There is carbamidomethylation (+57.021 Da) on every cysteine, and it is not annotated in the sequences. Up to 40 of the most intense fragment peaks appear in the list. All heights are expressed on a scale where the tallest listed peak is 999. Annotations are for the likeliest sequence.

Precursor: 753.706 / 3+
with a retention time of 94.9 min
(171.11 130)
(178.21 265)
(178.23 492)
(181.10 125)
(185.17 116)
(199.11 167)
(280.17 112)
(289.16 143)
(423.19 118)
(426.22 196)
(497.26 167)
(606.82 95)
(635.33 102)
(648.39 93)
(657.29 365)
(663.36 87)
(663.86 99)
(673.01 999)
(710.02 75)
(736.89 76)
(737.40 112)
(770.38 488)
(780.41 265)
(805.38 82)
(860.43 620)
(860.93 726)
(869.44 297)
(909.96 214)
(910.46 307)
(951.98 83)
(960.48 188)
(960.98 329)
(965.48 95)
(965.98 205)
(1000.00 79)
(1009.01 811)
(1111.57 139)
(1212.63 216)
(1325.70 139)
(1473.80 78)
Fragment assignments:
- 171.11: int PT-CO
- 181.10: int PT-H2O
- 199.11: int PT
- 289.16: y3+
- 423.19: b4-H2O+
- 426.22: y4+
- 497.26: y5+
- 606.82: y10++
- 657.29: y6+
- 663.36: y11++
- 673.01: y17+++
- 736.89: y12++
- 770.38: y7+
- 780.41: y13++
- 860.43: y14++
- 860.93: y14++ 13C
- 869.44: y8+
- 909.96: y15++
- 910.46: y15++ 13C
- 951.98: y16-NH3++
- 960.48: y16++
- 960.98: y16++ 13C
- 1000.00: y17-H2O++
- 1009.01: y17++
- 1111.57: y9+
- 1212.63: y10+
- 1325.70: y11+
What it could be:
- [+42.0106]-AEPTVCSFLTK[+114.0429]VLCAHGGR [0.99]
Monoisotopic mass: 2258.0936 Da
Backbone bonds with an ion: 15 of 18
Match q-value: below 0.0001
Protein: Zinc finger CCCH-type antiviral protein 1-like (ZC3HAV1L, Q96H79)
Residues: 2-20
Species: Homo sapiens
Neutral mass: 2258.096 Da
Order not fixed by the main ion series: A1-E2, G17-R19

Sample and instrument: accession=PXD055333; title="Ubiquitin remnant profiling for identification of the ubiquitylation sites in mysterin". The origin of the sample is Homo sapiens. Sample details: strain: HEK293T; material: cells; extract: K-ε-GG ubiquitin remnant peptide enrichment. Proteolysis: trypsin. MS/MS on Orbitrap Fusion Lumos, fragmentation by HCD.